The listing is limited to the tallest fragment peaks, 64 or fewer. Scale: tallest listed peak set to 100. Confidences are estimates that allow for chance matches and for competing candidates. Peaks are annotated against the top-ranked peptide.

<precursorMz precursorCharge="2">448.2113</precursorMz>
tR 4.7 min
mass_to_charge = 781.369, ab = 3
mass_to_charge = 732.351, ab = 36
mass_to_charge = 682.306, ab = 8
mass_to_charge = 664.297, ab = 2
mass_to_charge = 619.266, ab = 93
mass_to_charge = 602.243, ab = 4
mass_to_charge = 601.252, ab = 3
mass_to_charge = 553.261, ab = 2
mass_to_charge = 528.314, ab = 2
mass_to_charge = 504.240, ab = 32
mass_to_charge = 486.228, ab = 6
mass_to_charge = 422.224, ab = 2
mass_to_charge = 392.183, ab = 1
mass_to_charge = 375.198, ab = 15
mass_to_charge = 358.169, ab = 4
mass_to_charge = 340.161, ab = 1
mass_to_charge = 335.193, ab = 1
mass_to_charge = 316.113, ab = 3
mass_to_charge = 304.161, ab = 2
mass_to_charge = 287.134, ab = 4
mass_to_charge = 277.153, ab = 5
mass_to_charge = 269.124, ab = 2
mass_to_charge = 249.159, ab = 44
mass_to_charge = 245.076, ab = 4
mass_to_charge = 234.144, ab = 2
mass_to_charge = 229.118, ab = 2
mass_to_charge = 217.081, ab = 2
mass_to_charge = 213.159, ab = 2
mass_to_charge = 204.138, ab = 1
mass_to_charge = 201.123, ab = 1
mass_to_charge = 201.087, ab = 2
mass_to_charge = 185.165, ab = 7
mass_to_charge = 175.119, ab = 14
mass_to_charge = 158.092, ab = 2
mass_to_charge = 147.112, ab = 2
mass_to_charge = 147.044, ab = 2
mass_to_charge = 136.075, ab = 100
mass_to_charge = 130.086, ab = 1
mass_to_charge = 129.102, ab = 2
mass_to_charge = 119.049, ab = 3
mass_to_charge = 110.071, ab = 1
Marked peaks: 175.119 [y1], 304.161 [y2], 375.198 [y3], 504.240 [y4], 619.266 [y5], 732.351 [y6], 277.153 [b2], 392.183 [b3], 158.092 [y1-NH3], 287.134 [y2-NH3], 358.169 [y3-NH3], 486.228 [y4-H2O], 601.252 [y5-H2O], 602.243 [y5-NH3], 249.159 [a2], 201.087 [internal-EA], 201.123 [internal-LD-CO], 217.081 [internal-DE-CO], 229.118 [internal-LD], 245.076 [internal-DE], 316.113 [internal-DEA], 136.075 [Imm-Y]
Hits:
1. YLDEAER	99%
Modifications: none
Elemental formula: C38H58N10O15
Calculated monoisotopic mass: 894.4083 Da
Backbone bonds with an ion: 6 of 6
Order not fixed by the main ion series: none

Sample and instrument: The enzyme used for digestion was trypsin. Run on Orbitrap Fusion Lumos.